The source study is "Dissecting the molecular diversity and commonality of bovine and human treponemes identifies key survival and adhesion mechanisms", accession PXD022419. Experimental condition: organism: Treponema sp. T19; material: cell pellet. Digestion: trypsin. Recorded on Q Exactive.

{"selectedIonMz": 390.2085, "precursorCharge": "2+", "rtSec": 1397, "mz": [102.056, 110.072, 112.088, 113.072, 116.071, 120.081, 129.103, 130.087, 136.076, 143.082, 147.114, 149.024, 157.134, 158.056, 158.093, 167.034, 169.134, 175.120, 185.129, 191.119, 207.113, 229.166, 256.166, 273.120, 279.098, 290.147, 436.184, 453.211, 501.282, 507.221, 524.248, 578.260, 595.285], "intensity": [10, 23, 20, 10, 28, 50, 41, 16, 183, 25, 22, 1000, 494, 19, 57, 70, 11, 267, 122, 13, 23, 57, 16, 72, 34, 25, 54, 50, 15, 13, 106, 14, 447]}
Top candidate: AIAAYDR 99%
PTMs: none
Elemental formula: C34H54N10O11
Monoisotopic mass: 778.3974 Da
Error: +6.5 ppm
Bonds covered: 5 of 6
Protein: Tetratricopeptide repeat protein (HMPREF9195_01598, A0AA87NR04)
Order not shown by the fragments: A1-I2
Labelled peaks: 112.088 Imm-R-NH3, 136.076 Imm-Y, 143.082 int(AA), 157.134 a2+, 158.093 y1-NH3+, 175.120 y1+, 185.129 b2+, 256.166 b3+, 273.120 y2-NH3+, 279.098 int(YD), 290.147 y2+, 436.184 y3-NH3+, 453.211 y3+, 507.221 y4-NH3+, 524.248 y4+, 578.260 y5-NH3+, 595.285 y5+